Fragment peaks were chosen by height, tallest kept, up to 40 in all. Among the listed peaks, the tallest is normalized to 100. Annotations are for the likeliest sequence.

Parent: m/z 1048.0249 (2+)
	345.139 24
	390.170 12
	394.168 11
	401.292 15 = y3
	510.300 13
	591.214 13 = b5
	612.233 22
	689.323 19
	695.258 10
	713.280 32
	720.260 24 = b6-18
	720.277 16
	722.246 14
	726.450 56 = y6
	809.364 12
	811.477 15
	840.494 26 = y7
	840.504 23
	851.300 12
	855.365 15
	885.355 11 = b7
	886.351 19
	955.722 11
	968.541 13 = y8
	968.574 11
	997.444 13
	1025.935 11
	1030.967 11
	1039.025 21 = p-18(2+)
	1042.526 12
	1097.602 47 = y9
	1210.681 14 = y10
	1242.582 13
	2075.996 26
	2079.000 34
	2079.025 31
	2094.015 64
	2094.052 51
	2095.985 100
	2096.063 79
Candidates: {"DMQDTFFIEQNPDILLR": 0.90}
PTMs: none; Intensity explained: 25%; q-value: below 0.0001; Organism: Chryseobacterium nematophagum

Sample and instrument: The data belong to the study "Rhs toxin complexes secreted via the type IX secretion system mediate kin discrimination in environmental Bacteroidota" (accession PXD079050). This sample is of Chryseobacterium nematophagum origin. Experimental condition: material: culture supernatant (secreted proteins); time: overnight culture; extract: TCA precipitation. Proteins were proteolysed with trypsin. Analysis was carried out on timsTOF HT.